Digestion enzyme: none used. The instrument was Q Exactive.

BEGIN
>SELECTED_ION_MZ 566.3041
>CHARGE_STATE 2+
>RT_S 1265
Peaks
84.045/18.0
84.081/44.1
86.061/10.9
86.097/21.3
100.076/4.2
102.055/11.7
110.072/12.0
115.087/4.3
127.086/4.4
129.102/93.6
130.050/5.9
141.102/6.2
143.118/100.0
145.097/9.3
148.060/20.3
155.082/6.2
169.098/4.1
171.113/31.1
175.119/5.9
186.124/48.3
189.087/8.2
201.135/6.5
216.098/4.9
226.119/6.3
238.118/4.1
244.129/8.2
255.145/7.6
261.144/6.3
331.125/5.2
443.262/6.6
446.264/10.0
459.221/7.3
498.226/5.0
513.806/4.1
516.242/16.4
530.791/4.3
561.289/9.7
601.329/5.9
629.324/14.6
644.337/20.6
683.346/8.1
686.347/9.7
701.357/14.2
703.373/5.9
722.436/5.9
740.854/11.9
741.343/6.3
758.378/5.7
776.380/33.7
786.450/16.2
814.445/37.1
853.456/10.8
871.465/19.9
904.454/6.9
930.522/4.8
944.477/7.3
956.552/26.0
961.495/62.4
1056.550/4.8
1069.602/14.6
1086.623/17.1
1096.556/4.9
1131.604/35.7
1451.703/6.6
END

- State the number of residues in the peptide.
  A total of 11 residues.

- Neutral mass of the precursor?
  1130.594 Da, obtained as 2 × (m/z − 1.00728).

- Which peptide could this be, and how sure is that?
  AVGKSQDKGIE (almost certain, 99%)

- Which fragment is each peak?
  [(148.060, "y1"), (261.144, "y2"), (446.264, "y4"), (561.289, "y5"), (776.380, "y7"), (961.495, "y9"), (530.791, "y10++"), (171.113, "b2"), (443.262, "b5"), (686.347, "b7"), (814.445, "b8"), (871.465, "b9"), (130.050, "y1-H2O"), (758.378, "y7-H2O"), (944.477, "y9-NH3"), (853.456, "b9-H2O"), (143.118, "a2"), (786.450, "a8"), (1131.604, "prec"), (186.124, "int(GK)"), (216.098, "int(SQ)"), (244.129, "int(DK)"), (331.125, "int(SQD)"), (459.221, "int(KSQD)"), (84.045, "immonium E-H2O"), (84.081, "immonium K-NH3"), (86.097, "immonium L/I"), (102.055, "immonium E")]